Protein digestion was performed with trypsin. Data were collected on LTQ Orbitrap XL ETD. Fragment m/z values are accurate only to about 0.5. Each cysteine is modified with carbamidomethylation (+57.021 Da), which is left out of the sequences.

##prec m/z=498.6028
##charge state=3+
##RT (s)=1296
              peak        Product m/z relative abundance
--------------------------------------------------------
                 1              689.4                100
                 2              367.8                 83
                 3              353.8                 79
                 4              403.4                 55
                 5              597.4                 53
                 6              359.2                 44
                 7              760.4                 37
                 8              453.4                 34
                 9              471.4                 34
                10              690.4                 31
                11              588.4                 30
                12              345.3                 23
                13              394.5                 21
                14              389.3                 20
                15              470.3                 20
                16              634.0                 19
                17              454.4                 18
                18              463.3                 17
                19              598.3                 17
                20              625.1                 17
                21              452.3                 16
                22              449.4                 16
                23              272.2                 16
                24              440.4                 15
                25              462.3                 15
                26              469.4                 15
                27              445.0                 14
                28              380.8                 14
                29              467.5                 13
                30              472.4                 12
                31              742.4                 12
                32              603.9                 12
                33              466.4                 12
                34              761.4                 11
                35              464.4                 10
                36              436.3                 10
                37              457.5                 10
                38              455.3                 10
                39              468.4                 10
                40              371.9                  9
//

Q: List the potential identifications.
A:
1) ARPASNHATTQALR, 0.99

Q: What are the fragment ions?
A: 345.3 y6++, 359.2 y3, 367.8 b7++, 380.8 y7++, 403.4 b8++, 449.4 y8++, 470.3 y4-NH3, 588.4 y5, 597.4 b6, 598.3 b6 13C, 603.9 b12++, 634.0 y12++, 689.4 y6, 690.4 y6 13C, 760.4 y7, 761.4 y7 13C

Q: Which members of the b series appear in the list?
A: b6, b7, b8 and b12.

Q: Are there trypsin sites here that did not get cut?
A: Missed sites: 0.

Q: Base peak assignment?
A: m/z 689.4 is assigned as y6, that is, the last 6 residues (TTQALR), charge 1+.

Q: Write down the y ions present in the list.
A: y3, y5, y6, y7, y8 and y12.